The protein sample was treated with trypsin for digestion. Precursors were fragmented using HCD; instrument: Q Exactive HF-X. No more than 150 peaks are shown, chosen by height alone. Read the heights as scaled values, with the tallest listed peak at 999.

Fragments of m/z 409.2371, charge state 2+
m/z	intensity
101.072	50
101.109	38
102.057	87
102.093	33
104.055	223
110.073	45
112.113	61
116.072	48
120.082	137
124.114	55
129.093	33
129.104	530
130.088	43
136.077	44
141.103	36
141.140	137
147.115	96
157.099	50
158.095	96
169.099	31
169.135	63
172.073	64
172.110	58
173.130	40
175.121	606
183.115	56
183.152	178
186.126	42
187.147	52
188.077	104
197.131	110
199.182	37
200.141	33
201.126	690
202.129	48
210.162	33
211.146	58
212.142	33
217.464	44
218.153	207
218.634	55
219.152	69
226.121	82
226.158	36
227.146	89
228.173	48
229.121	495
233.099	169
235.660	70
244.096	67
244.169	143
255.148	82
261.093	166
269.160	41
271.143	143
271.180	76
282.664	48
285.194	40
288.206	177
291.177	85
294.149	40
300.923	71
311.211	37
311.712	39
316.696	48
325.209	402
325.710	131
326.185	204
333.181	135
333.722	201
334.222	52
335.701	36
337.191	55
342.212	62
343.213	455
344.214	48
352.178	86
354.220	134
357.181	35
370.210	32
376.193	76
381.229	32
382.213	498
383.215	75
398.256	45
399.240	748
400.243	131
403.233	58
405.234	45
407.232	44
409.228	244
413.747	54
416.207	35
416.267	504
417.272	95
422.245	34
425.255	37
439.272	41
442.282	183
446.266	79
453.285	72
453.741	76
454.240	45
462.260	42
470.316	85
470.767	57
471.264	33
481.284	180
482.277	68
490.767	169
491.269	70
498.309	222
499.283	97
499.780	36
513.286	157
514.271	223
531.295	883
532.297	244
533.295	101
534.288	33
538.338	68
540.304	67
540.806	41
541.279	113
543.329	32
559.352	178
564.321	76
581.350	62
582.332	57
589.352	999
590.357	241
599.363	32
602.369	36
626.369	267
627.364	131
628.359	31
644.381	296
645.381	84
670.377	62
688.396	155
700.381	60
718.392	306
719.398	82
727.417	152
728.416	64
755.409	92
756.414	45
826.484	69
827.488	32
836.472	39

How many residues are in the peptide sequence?
Peptide length = 7 residues.

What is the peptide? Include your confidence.
VEFVPAR 95%

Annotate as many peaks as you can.
  102.057 immonium E
  120.082 immonium F
  158.095 y1-NH3
  175.121 y1
  201.126 a2
  202.129 a2 M+1
  229.121 b2
  326.185 y3-NH3
  343.213 y3
  344.214 y3 M+1
  376.193 b3
  425.255 y4-NH3
  442.282 y4
  589.352 y5
  590.357 y5 M+1
  700.381 y6-H2O
  718.392 y6
  719.398 y6 M+1

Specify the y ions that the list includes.
y1, y3, y4, y5 and y6.

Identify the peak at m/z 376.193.
m/z: 376.193 | Ion: b3 | Description: the first 3 residues (VEF), charge 1+